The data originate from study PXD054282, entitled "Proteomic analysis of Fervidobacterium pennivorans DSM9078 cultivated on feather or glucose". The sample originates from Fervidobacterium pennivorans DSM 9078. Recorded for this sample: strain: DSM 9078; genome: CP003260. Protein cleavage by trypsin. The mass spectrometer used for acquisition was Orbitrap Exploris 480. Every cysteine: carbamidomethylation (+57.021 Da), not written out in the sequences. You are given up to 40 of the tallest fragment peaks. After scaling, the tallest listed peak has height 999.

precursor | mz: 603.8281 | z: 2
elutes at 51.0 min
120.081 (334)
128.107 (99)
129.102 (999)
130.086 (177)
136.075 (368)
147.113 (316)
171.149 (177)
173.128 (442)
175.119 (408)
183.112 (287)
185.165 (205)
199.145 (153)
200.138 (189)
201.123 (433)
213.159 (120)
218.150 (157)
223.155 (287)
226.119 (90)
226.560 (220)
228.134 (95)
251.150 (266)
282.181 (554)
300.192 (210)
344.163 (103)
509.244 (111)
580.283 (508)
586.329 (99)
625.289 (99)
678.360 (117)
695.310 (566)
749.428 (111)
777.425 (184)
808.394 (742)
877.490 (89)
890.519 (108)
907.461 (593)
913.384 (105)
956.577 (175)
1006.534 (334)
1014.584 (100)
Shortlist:
#1 VTVVIDAGNYR, 99%
Modifications: none; Calculated mass: 1205.6404 Da; Explained intensity: 58%; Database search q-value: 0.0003; Organism: Fervidobacterium pennivorans; Observed mass: 1205.642 Da; Order taken from the database: V1-T2, G8-Y10
Peaks accounted for:
| m/z | ion |
|---|---|
| 175.119 | y1 |
| 509.244 | y4 |
| 580.283 | y5 |
| 695.310 | y6 |
| 808.394 | y7 |
| 907.461 | y8 |
| 1006.534 | y9 |
| 201.123 | b2 |
| 300.192 | b3 |
| 183.112 | b2-H2O |
| 282.181 | b3-H2O |
| 173.128 | a2 |
| 171.149 | internal-VV-CO |
| 185.165 | internal-VI-CO |
| 199.145 | internal-VV |
| 213.159 | internal-VI |
| 136.075 | imm. Y |